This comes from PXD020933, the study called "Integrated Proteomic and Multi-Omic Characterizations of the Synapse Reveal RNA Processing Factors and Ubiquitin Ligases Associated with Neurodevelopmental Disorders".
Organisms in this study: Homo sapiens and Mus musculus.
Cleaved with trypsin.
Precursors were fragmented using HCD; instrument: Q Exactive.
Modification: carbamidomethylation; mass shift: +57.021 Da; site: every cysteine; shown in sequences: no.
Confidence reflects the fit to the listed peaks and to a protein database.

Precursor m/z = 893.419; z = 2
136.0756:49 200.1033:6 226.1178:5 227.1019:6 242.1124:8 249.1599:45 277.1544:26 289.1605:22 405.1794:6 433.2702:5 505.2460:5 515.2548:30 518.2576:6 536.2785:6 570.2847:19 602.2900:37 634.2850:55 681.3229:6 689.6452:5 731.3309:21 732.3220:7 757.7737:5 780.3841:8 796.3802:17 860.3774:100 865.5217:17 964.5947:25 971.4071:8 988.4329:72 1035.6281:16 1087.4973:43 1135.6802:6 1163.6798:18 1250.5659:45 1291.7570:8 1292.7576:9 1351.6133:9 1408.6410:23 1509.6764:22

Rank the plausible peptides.
1) YLTGTYVQEESPEGGR (confidence 99%)

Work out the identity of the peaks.
136.08 [imm. Y], 227.10 [int PE], 249.16 [a_2+], 277.15 [b_2+], 289.16 [y_3+], 515.25 [y_5+], 518.26 [b_5-H2O+], 536.28 [b_5+], 602.29 [y_6+], 681.32 [b_6-H2O+], 731.33 [y_7+], 780.38 [b_7-H2O+], 860.38 [y_8+], 971.41 [y_9-NH3+], 988.43 [y_9+], 1087.50 [y_10+], 1250.57 [y_11+], 1351.61 [y_12+], 1408.64 [y_13+], 1509.68 [y_14+]

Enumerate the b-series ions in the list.
b2 and b5.